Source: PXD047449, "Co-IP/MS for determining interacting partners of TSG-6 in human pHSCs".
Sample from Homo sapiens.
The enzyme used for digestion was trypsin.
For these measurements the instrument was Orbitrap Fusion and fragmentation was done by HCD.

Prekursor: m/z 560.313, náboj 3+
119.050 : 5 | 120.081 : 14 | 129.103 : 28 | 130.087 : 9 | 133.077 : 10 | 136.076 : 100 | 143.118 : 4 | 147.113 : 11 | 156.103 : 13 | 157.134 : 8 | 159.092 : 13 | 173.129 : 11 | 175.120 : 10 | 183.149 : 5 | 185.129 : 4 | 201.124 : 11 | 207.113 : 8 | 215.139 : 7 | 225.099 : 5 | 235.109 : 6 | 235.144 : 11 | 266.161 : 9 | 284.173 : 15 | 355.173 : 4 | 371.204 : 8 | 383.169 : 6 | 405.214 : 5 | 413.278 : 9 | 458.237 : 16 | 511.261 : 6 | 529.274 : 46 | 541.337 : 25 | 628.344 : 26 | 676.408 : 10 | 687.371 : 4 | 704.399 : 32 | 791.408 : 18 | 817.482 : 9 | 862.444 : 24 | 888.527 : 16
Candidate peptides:
* K(lac)VIQYLAYVASSHK (0.50)
Fragment matches: y(1)-H2O 129.103 | y(1)-NH3 130.087 | Y immonium 136.076 | y(1) 147.113 | int LA-CO 157.134 | a(1) 173.129 | int LA 185.129 | int AY-CO 207.113 | int SH 225.099 | int AY 235.109 | y(2)-H2O 266.161 | y(2) 284.173 | y(3) 371.204 | int ASSH 383.169 | int IQY 405.214 | b(3) 413.278 | y(4) 458.237 | y(5)-H2O 511.261 | y(5) 529.274 | b(4) 541.337 | y(6) 628.344 | a(5) 676.408 | b(5)-NH3 687.371 | b(5) 704.399 | y(7) 791.408 | b(6) 817.482 | y(8) 862.444 | b(7) 888.527